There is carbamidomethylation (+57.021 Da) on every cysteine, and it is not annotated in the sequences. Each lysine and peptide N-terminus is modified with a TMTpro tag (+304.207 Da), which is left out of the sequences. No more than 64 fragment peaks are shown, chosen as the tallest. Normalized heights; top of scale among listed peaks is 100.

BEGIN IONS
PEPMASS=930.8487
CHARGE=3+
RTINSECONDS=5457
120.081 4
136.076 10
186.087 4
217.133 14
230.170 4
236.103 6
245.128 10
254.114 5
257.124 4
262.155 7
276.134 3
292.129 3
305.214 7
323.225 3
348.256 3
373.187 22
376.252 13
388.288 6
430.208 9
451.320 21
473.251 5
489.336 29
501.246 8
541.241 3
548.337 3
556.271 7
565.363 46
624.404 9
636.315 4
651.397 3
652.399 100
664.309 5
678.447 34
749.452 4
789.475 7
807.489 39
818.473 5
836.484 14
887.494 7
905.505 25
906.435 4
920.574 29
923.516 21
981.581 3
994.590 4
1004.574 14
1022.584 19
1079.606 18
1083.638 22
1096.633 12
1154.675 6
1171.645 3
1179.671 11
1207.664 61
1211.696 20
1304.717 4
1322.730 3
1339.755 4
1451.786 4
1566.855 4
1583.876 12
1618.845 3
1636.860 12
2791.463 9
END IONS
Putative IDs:
1) ALYPSSVGQPFQGAYLEINK | 0.99
Mods: only the fixed ones | Theoretical neutral mass: 2789.5249 Da | Backbone bonds with an ion: 19 of 19 | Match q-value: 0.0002 | Organism: Rattus norvegicus | Observed mass: 2789.524 Da | Residues the ladder does not order: none
Identified fragments: {"120.08": "imm F", "136.08": "imm Y", "186.09": "internal GQ", "217.13": "internal PF-CO", "245.13": "internal PF", "257.12": "internal QGA", "276.13": "internal FQ", "292.13": "internal GAY", "305.21": "tag ion", "348.26": "a(1)", "373.19": "internal QPF", "376.25": "b(1)", "430.21": "internal GQPF", "451.32": "y(1)", "489.34": "b(2)", "501.25": "internal QPFQ", "548.34": "y(2)-NH3", "556.27": "internal PSSVGQ", "565.36": "y(2)", "624.40": "a(3)", "652.40": "b(3)", "664.31": "internal PFQGAY", "678.45": "y(3)", "749.45": "b(4)", "789.48": "y(4)-H2O", "807.49": "y(4)", "818.47": "b(5)-H2O", "836.48": "b(5)", "905.51": "b(6)-H2O", "920.57": "y(5)", "923.52": "b(6)", "994.59": "a(7)", "1004.57": "b(7)-H2O", "1022.58": "b(7)", "1079.61": "b(8)", "1083.64": "y(6)", "1154.68": "y(7)", "1179.67": "a(9)", "1207.66": "b(9)", "1211.70": "y(8)", "1304.72": "b(10)", "1322.73": "y(9)-NH3", "1339.76": "y(9)", "1451.79": "b(11)", "1566.86": "y(11)-NH3", "1583.88": "y(11)", "1618.85": "b(13)-H2O", "1636.86": "b(13)"}

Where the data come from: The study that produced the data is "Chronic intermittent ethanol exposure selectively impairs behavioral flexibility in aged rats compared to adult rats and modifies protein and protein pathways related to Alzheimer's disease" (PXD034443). Species sampled: Rattus norvegicus. Recorded for this sample: material: hippocampus; time: young adult (8 weeks old at start); tmt mix: ethanol gavage and water gavage rats; fraction: 12. The peptides result from digestion with trypsin. Data were collected on Q Exactive HF.